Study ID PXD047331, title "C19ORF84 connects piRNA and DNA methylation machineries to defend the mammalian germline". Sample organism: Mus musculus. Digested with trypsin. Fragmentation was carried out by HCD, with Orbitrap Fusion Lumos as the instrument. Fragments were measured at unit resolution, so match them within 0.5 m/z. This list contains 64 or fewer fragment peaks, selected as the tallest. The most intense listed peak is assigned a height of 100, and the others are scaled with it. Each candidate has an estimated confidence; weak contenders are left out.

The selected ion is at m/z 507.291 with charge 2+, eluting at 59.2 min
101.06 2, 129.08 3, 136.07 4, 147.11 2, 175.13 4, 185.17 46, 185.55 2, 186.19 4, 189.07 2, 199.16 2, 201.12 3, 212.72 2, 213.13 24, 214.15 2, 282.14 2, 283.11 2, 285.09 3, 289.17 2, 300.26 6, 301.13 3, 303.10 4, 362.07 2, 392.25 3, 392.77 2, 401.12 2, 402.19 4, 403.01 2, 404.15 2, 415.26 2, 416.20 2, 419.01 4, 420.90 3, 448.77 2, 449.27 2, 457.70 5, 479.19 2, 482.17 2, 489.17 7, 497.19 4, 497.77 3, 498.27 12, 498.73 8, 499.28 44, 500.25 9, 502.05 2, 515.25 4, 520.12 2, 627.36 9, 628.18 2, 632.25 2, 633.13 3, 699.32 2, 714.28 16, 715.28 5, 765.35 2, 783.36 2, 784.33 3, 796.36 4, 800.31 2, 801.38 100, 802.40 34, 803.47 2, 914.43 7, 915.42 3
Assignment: VLSSQPLNR [99%]
PTMs: none; Formula: C43H76N14O14; Calculated mass: 1012.5665 Da; Residues whose order the peaks leave open: none
Labelled peaks:
  175.13 y1
  185.17 a2
  213.13 b2
  289.17 y2
  300.26 b3
  402.19 y3
  457.70 y8(2+)
  497.19 b5-H2O
  499.28 y4
  500.25 y4 13C
  515.25 b5
  627.36 y5
  628.18 y5 13C
  714.28 y6
  715.28 y6 13C
  784.33 y7-NH3
  801.38 y7
  802.40 y7 13C
  914.43 y8
  915.42 y8 13C